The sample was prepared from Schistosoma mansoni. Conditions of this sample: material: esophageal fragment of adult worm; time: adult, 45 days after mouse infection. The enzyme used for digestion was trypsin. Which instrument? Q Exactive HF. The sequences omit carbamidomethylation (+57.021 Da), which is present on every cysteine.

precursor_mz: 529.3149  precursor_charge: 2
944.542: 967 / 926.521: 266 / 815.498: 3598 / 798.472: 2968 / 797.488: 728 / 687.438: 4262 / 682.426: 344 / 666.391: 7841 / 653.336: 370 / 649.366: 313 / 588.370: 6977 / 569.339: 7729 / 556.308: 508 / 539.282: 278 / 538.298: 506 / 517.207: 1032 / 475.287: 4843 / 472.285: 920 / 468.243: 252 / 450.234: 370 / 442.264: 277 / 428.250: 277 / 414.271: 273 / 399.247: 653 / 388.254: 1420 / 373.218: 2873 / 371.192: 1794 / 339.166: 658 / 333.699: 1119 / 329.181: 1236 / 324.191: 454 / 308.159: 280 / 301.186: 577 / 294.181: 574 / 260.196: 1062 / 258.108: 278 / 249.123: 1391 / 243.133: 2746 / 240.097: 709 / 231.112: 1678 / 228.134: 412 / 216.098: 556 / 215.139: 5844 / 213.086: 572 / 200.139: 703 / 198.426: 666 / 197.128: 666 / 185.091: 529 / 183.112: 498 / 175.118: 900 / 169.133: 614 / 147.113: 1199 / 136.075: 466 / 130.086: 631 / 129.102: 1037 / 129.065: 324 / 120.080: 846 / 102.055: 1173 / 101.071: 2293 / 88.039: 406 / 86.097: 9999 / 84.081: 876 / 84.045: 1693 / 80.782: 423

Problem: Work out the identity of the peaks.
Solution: y1 at 147.11; y2 at 260.20; y4 at 388.25; y5 at 475.29; y6 at 588.37; y7 at 687.44; y8 at 815.50; y9 at 944.54; b2 at 243.13; b3 at 371.19; y1-H2O at 129.10; y1-NH3 at 130.09; y8-H2O at 797.49; y8-NH3 at 798.47; y8-H2O++ at 399.25; y9-H2O at 926.52; a2 at 215.14; int GA at 129.07; int QV-CO at 200.14; int SGA at 216.10; int QV at 228.13; int EQ-H2O at 240.10; int EQ at 258.11; int ISGA at 329.18; int QVIS at 428.25; imm. E-H2O at 84.05; imm. K-NH3 at 84.08; imm. L/I at 86.10; imm. Q at 101.07; imm. E at 102.06

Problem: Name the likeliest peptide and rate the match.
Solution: LEQVISGALK
Confidence: very high

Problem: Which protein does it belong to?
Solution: Taurocyamine kinase (Smp_194770, P16641), residues 538 to 547; it is shared, with other genes numbering 1.

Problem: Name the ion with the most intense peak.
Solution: The peak at m/z 86.097 belongs to imm. L/I, i.e. the immonium ion of leucine or isoleucine.

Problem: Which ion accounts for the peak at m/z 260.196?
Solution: m/z 260.196 is identified as y2, representing the last 2 residues (LK), charge 1+.

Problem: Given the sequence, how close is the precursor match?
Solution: By calculation the m/z is 529.3162, which means an error of -2.5 ppm.